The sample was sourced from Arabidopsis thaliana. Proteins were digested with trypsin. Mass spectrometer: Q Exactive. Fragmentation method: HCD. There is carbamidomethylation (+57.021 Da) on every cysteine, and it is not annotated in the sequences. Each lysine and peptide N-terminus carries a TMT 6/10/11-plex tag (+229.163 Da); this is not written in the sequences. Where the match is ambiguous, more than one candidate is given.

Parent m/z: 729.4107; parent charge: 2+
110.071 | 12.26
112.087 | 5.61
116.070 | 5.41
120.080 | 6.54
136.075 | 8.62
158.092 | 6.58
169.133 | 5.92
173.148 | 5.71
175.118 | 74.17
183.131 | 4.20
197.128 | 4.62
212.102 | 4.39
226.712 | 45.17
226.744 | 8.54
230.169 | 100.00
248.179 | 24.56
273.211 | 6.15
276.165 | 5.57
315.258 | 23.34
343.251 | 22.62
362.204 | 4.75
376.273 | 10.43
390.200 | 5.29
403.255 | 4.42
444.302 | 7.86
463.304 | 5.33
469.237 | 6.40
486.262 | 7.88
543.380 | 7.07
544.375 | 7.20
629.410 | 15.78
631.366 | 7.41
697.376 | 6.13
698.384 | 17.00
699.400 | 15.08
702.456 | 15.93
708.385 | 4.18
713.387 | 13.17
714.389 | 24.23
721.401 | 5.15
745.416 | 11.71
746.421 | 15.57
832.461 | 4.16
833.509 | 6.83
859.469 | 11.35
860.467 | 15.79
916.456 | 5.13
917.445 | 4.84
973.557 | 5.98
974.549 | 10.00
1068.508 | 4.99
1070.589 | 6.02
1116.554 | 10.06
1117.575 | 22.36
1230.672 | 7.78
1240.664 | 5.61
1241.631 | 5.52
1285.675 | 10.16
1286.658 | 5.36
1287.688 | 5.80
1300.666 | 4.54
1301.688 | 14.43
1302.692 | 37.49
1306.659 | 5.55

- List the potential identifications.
  ITVSDNLPVDR - 99%

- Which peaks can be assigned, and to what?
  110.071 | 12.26 ?
112.087 | 5.61 imm(R-NH3)
116.070 | 5.41 ?
120.080 | 6.54 ?
136.075 | 8.62 ?
158.092 | 6.58 y_1-NH3
169.133 | 5.92 ?
173.148 | 5.71 ?
175.118 | 74.17 y_1
183.131 | 4.20 ?
197.128 | 4.62 ?
212.102 | 4.39 ?
226.712 | 45.17 ?
226.744 | 8.54 ?
230.169 | 100.00 tag ion
248.179 | 24.56 ?
273.211 | 6.15 ?
276.165 | 5.57 ?
315.258 | 23.34 a_1
343.251 | 22.62 b_1
362.204 | 4.75 ?
376.273 | 10.43 ?
390.200 | 5.29 ?
403.255 | 4.42 ?
444.302 | 7.86 b_2
463.304 | 5.33 ?
469.237 | 6.40 y_4-NH3
486.262 | 7.88 y_4
543.380 | 7.07 b_3
544.375 | 7.20 ?
629.410 | 15.78 ?
631.366 | 7.41 ?
697.376 | 6.13 ?
698.384 | 17.00 ?
699.400 | 15.08 ?
702.456 | 15.93 ?
708.385 | 4.18 ?
713.387 | 13.17 y_6
714.389 | 24.23 ?
721.401 | 5.15 ?
745.416 | 11.71 b_5
746.421 | 15.57 ?
832.461 | 4.16 ?
833.509 | 6.83 ?
859.469 | 11.35 b_6
860.467 | 15.79 ?
916.456 | 5.13 ?
917.445 | 4.84 ?
973.557 | 5.98 ?
974.549 | 10.00 ?
1068.508 | 4.99 ?
1070.589 | 6.02 ?
1116.554 | 10.06 ?
1117.575 | 22.36 ?
1230.672 | 7.78 ?
1240.664 | 5.61 ?
1241.631 | 5.52 ?
1285.675 | 10.16 ?
1286.658 | 5.36 ?
1287.688 | 5.80 ?
1300.666 | 4.54 ?
1301.688 | 14.43 ?
1302.692 | 37.49 ?
1306.659 | 5.55 ?

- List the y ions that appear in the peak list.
  y1, y4 and y6.

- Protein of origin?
  Coiled-coil domain-containing protein (AXX17_At1g16980, A0A178WLE6), residues 165 to 175; it is shared, with other genes numbering 3.

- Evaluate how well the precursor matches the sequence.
  The theoretical value, m/z 729.4117, yields a relative error of -1.4 ppm.